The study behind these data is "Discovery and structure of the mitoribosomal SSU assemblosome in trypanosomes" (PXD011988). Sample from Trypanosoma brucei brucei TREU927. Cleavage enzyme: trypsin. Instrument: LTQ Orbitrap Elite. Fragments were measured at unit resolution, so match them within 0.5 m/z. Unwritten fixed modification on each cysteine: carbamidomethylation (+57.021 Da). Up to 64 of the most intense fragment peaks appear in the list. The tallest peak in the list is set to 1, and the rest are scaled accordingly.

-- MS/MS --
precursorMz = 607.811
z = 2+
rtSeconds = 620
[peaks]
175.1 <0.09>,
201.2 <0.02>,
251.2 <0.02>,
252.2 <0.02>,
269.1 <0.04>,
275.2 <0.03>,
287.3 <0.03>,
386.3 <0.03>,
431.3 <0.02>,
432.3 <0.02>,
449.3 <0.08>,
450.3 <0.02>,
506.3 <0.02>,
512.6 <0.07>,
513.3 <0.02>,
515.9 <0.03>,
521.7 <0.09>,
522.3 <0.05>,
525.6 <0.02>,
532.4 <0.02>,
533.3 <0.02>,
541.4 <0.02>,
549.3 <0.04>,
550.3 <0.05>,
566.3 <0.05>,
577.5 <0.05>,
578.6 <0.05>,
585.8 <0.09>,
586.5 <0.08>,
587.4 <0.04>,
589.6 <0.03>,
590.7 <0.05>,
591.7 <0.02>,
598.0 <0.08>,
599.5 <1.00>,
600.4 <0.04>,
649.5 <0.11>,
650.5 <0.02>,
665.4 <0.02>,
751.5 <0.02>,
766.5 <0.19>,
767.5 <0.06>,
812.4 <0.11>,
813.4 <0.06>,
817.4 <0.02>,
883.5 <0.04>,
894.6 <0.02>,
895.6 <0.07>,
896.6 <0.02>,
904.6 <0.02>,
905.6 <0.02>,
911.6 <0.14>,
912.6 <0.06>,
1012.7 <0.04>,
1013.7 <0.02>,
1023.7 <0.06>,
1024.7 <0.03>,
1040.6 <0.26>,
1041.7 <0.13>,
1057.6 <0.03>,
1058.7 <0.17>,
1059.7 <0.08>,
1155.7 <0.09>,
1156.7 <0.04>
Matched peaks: 175.1 [y1] | 287.3 [y2-17] | 386.3 [y3-17] | 449.3 [b3] | 450.3 [b3 isotope] | 549.3 [y4-17] | 550.3 [b4] | 566.3 [y4] | 649.5 [b5] | 650.5 [b5 isotope] | 665.4 [y5] | 766.5 [y6] | 767.5 [y6 isotope] | 812.4 [b6] | 813.4 [b6 isotope] | 894.6 [b7-17] | 895.6 [y7] | 896.6 [y7 isotope] | 911.6 [b7] | 912.6 [b7 isotope] | 1012.7 [a8] | 1023.7 [b8-17] | 1024.7 [b8-17 isotope] | 1040.6 [b8] | 1041.7 [b8 isotope] | 1058.7 [y8] | 1059.7 [y8 isotope]
Rank 1: RYETVYVER (firm)
Modifications: none; Chemical formula: C54H83N15O17; Matched intensity: 47%; Cleavages seen: 8 of 8; From protein: Ribosomal protein L9 domain-containing protein (Tb05.6E7.50, Q57UC5); Position in protein: 133-141; Observed mass: 1213.607 Da; Stretches of unproven order: none